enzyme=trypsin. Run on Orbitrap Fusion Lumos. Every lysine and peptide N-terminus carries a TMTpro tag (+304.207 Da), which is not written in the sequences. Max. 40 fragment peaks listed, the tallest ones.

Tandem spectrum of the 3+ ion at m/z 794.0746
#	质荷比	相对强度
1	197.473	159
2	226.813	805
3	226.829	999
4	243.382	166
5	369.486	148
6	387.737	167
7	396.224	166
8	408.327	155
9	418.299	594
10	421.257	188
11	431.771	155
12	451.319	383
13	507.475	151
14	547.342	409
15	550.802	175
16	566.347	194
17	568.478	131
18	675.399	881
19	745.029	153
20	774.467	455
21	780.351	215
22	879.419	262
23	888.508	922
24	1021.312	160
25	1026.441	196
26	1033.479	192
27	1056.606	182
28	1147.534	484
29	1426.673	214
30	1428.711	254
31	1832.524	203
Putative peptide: IEQVNPALNAM[+15.9949]VEDDFVR, probability 55% or IEQVNPSLNAMVEDDFVR, probability 45%
Different peptides fit this precursor.
Fragment assignments under the best match:
| m/z | ion |
|---|---|
| 888.508 | b5 |
| 675.399 | b3 |
| 418.299 | b1 |
| 1147.534 | y10-CH4SO |
| 774.467 | b4 |
| 547.342 | b2 |
| 879.419 | y7 |
| 1428.711 | y13-CH4SO |
| 780.351 | y6 |
| 421.257 | y3 |
| 1056.606 | b7 |
| 396.224 | int(NPAL) |